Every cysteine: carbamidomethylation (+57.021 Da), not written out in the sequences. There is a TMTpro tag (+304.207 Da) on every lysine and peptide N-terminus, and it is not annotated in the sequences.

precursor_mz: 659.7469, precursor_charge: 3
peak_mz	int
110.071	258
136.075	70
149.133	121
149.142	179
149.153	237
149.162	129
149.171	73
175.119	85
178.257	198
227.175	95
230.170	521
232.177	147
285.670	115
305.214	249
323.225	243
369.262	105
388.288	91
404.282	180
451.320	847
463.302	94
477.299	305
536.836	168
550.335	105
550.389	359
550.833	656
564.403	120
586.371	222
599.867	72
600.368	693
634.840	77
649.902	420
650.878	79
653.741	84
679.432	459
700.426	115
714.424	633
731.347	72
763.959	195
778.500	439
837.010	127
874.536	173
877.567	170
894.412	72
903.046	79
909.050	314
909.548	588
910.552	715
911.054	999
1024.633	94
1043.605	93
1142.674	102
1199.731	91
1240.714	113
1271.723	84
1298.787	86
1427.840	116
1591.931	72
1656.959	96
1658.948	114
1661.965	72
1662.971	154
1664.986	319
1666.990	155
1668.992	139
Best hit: KSEFVVEVK
Reliability: high
Modified residues: only the fixed ones; Precursor error: +3.1 ppm; Matched intensity: 42%; Bond coverage: 7 of 8
Peak labels: 451.320 = y1 | 550.389 = y2 | 679.432 = y3 | 778.500 = y4 | 877.567 = y5 | 1024.633 = y6 | 1240.714 = y8 | 369.262 = b1++ | 477.299 = b3++ | 550.833 = b4++ | 1199.731 = b5 | 600.368 = b5++ | 1298.787 = b6 | 649.902 = b6++ | 1427.840 = b7 | 714.424 = b7++ | 763.959 = b8++ | 653.741 = parent-H2O+++ | 305.214 = cleaved tag

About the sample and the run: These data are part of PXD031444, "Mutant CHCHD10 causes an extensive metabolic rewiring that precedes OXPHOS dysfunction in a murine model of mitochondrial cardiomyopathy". Organism(s): Mus musculus. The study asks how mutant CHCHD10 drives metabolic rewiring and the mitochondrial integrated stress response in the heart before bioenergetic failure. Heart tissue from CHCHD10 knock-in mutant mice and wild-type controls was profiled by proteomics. Conditions of this sample: material: heart. Digestion was done with trypsin. Acquisition: HCD on Orbitrap Fusion Lumos.